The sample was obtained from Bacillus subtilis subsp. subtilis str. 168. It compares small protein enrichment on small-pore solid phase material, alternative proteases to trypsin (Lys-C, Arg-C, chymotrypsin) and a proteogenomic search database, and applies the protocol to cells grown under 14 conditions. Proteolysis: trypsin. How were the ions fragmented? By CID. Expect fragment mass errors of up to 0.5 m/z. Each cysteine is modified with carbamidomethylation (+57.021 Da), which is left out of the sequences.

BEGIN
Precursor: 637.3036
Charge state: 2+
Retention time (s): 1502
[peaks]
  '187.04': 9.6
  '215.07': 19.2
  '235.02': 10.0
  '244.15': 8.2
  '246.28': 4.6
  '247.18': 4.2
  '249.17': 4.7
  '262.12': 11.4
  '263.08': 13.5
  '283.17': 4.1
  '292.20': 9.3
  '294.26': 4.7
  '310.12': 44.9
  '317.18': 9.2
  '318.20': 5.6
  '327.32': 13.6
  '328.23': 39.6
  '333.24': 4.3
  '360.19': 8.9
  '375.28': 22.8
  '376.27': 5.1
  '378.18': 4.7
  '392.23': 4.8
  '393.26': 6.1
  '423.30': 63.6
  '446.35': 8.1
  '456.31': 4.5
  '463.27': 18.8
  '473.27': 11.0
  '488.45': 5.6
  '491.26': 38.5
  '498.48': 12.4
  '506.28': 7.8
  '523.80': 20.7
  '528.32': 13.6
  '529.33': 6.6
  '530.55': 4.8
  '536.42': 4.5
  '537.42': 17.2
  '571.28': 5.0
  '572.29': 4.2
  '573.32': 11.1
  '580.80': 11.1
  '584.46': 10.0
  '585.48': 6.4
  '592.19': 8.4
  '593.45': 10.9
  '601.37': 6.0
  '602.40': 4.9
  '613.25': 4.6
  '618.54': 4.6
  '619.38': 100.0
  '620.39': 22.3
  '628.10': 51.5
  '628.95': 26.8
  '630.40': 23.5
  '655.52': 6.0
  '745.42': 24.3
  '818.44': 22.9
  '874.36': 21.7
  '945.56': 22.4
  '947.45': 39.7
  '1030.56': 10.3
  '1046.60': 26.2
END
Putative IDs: {"NLVEYCNHPK": "fairly high, 95%"}
Mods: only the fixed ones | Molecular formula: C55H84N16O17S | Theoretical neutral mass: 1272.5921 Da | Precursor error: +0.4 ppm | Matched intensity: 37% | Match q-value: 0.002 | Protein match: Intracellular exo-alpha-(1->5)-L-arabinofuranosidase 1 (abfA, P94531)
Ions assigned: y2+ = 244.15, b3+ = 327.32, y5++ = 328.23, b4+ = 456.31, y8++ = 523.80, b5-H2O+ = 601.37, b5+ = 619.38, b5+ isotope = 620.39, precursor-H2O++ = 628.10, y6+ = 818.44, y7+ = 947.45, b8+ = 1030.56, y8+ = 1046.60